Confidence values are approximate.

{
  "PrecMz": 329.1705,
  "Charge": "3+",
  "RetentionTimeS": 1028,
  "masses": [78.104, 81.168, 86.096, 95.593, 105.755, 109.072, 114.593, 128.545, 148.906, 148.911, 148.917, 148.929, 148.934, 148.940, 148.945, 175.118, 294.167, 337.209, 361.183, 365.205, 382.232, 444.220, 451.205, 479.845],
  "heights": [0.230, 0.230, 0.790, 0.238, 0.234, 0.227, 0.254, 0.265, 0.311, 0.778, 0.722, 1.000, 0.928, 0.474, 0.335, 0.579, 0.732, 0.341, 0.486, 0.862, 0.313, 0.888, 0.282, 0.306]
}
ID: RHALM[Oxidation]GER [95%]
Theoretical neutral mass: 984.4923 Da | Error: -2.7 ppm | Cleavages seen: 4 of 7 | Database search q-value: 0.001 | Neutral mass: 984.490 Da
Fragment annotation: 444.220 y4-CH4SO; 365.205 b3; 86.096 immonium L/I; 294.167 b2; 175.118 y1; 361.183 y3; 337.209 a3

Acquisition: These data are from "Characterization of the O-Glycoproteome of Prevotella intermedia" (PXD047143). The sample was obtained from Prevotella intermedia ATCC 25611 = DSM 20706. Sample conditions: strain: ATCC 25611. The proteins were cleaved with trypsin. Measured on Orbitrap Fusion Lumos.